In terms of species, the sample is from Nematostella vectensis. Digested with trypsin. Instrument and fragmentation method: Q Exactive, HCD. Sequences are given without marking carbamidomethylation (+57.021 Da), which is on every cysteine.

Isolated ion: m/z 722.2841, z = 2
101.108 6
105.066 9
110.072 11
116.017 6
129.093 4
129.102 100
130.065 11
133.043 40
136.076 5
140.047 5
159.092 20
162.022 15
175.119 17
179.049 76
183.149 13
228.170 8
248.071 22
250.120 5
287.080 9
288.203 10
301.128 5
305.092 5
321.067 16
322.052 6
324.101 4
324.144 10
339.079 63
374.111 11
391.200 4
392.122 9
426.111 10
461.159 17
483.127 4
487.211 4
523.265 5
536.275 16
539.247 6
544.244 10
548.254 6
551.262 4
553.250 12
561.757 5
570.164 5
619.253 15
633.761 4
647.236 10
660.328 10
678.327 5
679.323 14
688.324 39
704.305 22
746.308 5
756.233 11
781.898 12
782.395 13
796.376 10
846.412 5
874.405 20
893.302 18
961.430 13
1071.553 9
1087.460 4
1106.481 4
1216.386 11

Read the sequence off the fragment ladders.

At charge 2+, a precursor m/z of 722.2841 gives a neutral mass of 1442.554 Da.

From the C-terminus, the y series, with water plus one proton (19.018) as its origin:
y1 179.049: +160.031 = C(+57.02)
y2 339.079: +160.030 = C(+57.02)
y3 426.111: +87.032 = S
y4 483.127: +57.016 = G
y5 570.164: +87.037 = S
y6 756.233: +186.069 = W
y7 893.302: +137.069 = H
y9 1216.386: +323.084 = a gap that may be C(+57.02) + Y (this step gives no order)
Beyond the last y ion, up to the whole peptide (MH+): 227.17 = a gap that may be K + V (this step gives no order)

b ladder (N-terminus first), start = proton (1.007):
b2 228.170: +227.163 = a gap that may be K + V (this step gives no order)
b4 551.262: +323.092 = a gap that may be C(+57.02) + Y (this step gives no order)
b5 688.324: +137.062 = H
b6 874.405: +186.081 = W
b7 961.430: +87.025 = S

Combined: [227.163 Da][323.092 Da]HWSGSCC. These steps give only the mass of each gap.

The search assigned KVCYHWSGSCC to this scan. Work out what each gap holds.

Gap 227.163 -> KV (227.163)
Gap 323.092 -> C(+57.02)Y (323.094)
Peptide mass: 1442.553 Da (calculated).

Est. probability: 0.99
Marked peaks: 179.049 (y1+), 339.079 (y2+), 133.043 (C(cam) immonium), 688.324 (b5+), 874.405 (b6+), 159.092 (W immonium), 893.302 (y7+), 461.159 (int(CYH)), 321.067 (y2-H2O+), 961.430 (b7+), 553.250 (b9++), 110.072 (H immonium), 756.233 (y6+), 1216.386 (y9+), 647.236 (int(CYHW)), 660.328 (a5+), 426.111 (y3+), 544.244 (b9-H2O++), 392.122 (int(SGSC)), 287.080 (int(GSC-H2O)), 228.170 (b2+), 101.108 (a1+), 136.076 (Y immonium), 846.412 (a6+), 570.164 (y5+), 305.092 (int(GSC)), 487.211 (int(YHW)), 1087.460 (b9-H2O+), 551.262 (b4+), 483.127 (y4+)